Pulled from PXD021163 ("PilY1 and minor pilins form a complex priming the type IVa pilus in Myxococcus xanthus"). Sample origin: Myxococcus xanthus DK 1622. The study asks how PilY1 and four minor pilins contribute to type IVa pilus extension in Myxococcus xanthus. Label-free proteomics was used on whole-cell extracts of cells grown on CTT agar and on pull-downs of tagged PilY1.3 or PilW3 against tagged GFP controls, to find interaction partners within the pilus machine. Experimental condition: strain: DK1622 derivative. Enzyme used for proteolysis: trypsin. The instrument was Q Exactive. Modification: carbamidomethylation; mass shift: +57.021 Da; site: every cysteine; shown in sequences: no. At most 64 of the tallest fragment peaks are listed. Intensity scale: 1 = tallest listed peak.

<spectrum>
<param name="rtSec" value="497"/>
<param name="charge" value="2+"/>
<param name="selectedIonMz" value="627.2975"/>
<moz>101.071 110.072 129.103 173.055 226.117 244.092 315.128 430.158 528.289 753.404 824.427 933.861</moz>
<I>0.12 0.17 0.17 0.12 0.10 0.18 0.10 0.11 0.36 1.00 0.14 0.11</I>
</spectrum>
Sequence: DGAADAPQPAAGGR, probability 0.90
Intensity explained: 83%
Cleavages seen: 6 of 13
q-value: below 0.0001
Species: Myxococcus xanthus
Neutral mass: 1252.580 Da
Annotation:
y8 753.404
y6 528.289
b3 244.092
y9 824.427
imm(Q) 101.071
b2 173.055
b5 430.158
internal PQ 226.117
b4 315.128